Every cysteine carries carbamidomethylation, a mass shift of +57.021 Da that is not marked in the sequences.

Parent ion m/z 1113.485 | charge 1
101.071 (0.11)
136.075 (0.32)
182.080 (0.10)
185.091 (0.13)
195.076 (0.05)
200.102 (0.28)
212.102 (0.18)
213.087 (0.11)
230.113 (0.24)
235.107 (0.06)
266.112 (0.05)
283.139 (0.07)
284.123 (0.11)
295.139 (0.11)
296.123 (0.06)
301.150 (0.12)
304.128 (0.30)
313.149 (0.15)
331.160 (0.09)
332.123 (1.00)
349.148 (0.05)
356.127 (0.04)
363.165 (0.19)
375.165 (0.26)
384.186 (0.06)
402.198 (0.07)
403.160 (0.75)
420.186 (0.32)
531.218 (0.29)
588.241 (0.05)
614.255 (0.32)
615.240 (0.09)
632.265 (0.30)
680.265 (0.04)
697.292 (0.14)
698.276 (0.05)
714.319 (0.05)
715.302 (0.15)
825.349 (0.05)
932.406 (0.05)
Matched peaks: 182.08 -> y1 +Y, 332.12 -> b3 +[Gln->pyro-Glu]-QGY, 403.16 -> b4 +A, 531.22 -> b5 +Q, 632.27 -> b6 +T, 932.41 -> b9 +TQA, 235.11 -> y2-H2O, 363.17 -> y3-H2O, 614.26 -> b6-H2O, 615.24 -> b6-NH3, 715.30 -> b7-H2O, 304.13 -> a3, 375.17 -> a4, 200.10 -> internal AQ, 212.10 -> internal QT-H2O, 230.11 -> internal QT, 283.14 -> internal AQT-H2O, 301.15 -> internal AQT, 313.15 -> internal QTT-H2O, 331.16 -> internal QTT, 402.20 -> internal AQTT, 420.19 -> internal GYAQ, 101.07 -> Imm-Q, 136.08 -> Imm-Y
Possible identities:
- [Gln->pyro-Glu]-QGYAQTTQAY (very strong)
PTMs: cyclisation to pyroglutamate on the N-terminus | Formula: C49H68N12O18 | Share of listed intensity explained: 83% | Bond coverage: 5 of 9 | Protein: RNA-binding protein EWS (EWSR1, Q01844) | Residues: 27-36 | Observed mass: 1112.478 Da | Residues whose order the peaks leave open: Q1-Y3, T7-A9

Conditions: Conditions of this sample: organism: Homo sapiens infected with Mycobacterium bovis BCG; strain: THP-1; material: macrophage-like cells (PMA-differentiated); treatment: infection with BCG-GFP; extract: HLA class I-bound peptides (W6/32 immunoprecipitation); fraction: pooled odd HPLC fractions. The peptides were measured without protease digestion. The instrument was Orbitrap Fusion Lumos.